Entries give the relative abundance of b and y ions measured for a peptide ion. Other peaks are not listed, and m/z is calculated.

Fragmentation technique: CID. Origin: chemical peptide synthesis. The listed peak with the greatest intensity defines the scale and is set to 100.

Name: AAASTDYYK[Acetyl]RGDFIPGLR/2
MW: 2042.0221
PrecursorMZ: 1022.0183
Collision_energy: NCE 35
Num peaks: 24
442.277 24 y4
555.361 5 y5
600.846 1 y10^2
671.307 1 b12^2
682.378 2 y11^2
702.430 100 y6
763.909 70 y12^2
817.457 4 y7
821.423 5 y13^2
843.352 1 b8
871.947 3 y14^2
874.478 17 y8
915.463 4 y15^2
950.981 5 y16^2
986.500 3 y17^2
1013.457 31 b9
1169.559 7 b10
1200.685 2 y10
1226.580 2 b11
1341.607 92 b12
1488.675 8 b13
1601.759 23 b14
1755.834 1 b16
1868.918 6 b17

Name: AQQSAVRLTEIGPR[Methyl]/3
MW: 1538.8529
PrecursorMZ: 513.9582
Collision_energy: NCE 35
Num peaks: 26
172.108 2 y3^2
189.135 2 y1
200.103 15 b2
286.187 4 y2
328.162 6 b3
343.209 18 y3
371.204 3 b7^2
400.237 2 y7^2
415.194 2 b4
427.746 4 b8^2
456.293 13 y4
478.288 25 y8^2
486.231 8 b5
527.822 21 y9^2
542.791 16 b10^2
563.341 10 y10^2
585.299 15 b6
599.333 15 b11^2
606.857 29 y11^2
627.844 4 b12^2
670.886 100 y12^2
676.370 1 b13^2
686.383 5 y6
741.400 1 b7
799.467 1 y7
1084.575 1 b10

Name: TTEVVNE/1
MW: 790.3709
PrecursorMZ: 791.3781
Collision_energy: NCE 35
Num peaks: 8
262.103 3 y2
332.145 12 b3
361.172 19 y3
431.214 54 b4
460.240 11 y4
530.282 100 b5
589.283 13 y5
644.325 43 b6

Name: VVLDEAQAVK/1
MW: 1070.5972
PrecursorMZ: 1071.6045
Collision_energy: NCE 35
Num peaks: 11
427.255 8 b4
445.277 8 y4
516.314 30 y5
556.298 6 b5
627.335 28 b6
645.357 56 y6
755.393 19 b7
760.384 20 y7
826.430 100 b8
873.468 26 y8
925.499 38 b9

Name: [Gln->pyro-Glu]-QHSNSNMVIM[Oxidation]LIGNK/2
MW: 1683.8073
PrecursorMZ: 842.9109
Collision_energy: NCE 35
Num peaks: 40
249.098 5 b2
261.156 4 y2
318.177 54 y3
336.130 18 b3
391.648 4 b7^2
402.736 6 y7^2
431.261 28 y4
441.182 11 b8^2
450.173 13 b4
452.270 8 y8^2
497.724 12 b9^2
537.205 26 b5
544.345 39 y5
571.242 14 b10^2
574.812 10 y10^2
618.328 7 y11^2
627.784 27 b11^2
651.248 50 b6
675.349 4 y12^2
684.326 13 b12^2
691.381 86 y6
712.837 13 b13^2
718.865 13 y13^2
769.858 19 b14^2
782.289 91 b7
787.395 23 y14^2
804.465 100 y7
881.357 84 b8
903.533 66 y8
994.441 78 b9
1034.574 33 y9
1141.476 56 b10
1148.617 44 y10
1235.649 25 y11
1254.561 39 b11
1349.692 25 y12
1367.645 86 b12
1424.666 13 b13
1436.724 21 y13
1538.709 19 b14

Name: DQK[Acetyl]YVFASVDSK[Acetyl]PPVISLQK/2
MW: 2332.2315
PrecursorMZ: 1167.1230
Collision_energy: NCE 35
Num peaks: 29
414.198 2 b3
475.287 7 y4
577.262 1 b4
588.372 6 y5
676.330 3 b5
784.493 2 y7
823.398 2 b6
881.545 100 y8
894.436 7 b7
981.468 3 b8
1045.580 2 y18^2
1051.651 7 y9
1080.536 5 b9
1094.070 1 b19^2
1109.609 2 y19^2
1138.683 9 y10
1195.563 2 b10
1253.710 22 y11
1282.595 3 b11
1352.778 5 y12
1439.810 11 y13
1452.701 34 b12
1510.848 7 y14
1657.916 8 y15
1745.875 3 b15
1756.984 3 y16
1858.958 6 b16
1920.048 1 y17
1945.991 1 b17

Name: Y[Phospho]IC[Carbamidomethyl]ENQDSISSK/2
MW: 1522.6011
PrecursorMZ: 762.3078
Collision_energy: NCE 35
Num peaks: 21
234.145 7 y2
321.177 44 y3
357.121 14 b2
382.693 2 y7^2
434.261 9 y4
439.714 2 y8^2
517.152 34 b3
521.293 23 y5
584.251 100 y10^2
636.320 25 y6
640.793 4 y11^2
646.194 19 b4
878.421 48 y8
888.296 16 b6
1003.323 17 b7
1007.464 51 y9
1090.355 7 b8
1167.495 70 y10
1203.439 40 b9
1290.471 9 b10
1377.503 5 b11